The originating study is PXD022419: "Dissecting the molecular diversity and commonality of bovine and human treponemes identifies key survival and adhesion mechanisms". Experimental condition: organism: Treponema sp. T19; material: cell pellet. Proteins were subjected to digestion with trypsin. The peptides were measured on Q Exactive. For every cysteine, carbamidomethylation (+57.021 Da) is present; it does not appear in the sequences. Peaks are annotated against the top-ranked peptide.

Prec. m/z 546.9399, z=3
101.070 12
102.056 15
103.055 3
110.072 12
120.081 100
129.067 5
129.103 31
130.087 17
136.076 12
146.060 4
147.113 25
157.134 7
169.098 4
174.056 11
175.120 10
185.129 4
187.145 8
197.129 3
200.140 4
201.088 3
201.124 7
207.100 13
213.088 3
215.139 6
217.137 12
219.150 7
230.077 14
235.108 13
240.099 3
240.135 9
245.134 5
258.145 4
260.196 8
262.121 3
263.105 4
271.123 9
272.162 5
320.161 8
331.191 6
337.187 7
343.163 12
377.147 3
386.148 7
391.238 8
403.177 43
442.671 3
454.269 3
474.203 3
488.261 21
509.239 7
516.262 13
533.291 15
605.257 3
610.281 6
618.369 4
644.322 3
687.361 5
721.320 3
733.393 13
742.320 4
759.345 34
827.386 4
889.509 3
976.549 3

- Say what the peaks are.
  147.113 is y1; 260.196 is y2; 391.238 is y3; 618.369 is y5; 733.393 is y6; 403.177 is b3; 516.262 is b4; 644.322 is b5; 759.345 is b6; 129.103 is y1-H2O; 130.087 is y1-NH3; 271.123 is b2-NH3; 386.148 is b3-NH3; 742.320 is b6-NH3; 217.137 is IM-CO internal; 230.077 is DN internal; 235.108 is DF-CO internal; 245.134 is IM internal; 263.105 is DF internal; 343.163 is DNI internal; 377.147 is FDN internal; 474.203 is DNIM internal; 101.070 is imm(Q); 120.081 is imm(F)

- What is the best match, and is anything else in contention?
  MRDIQDFDNIMIK
P(correct): 0.99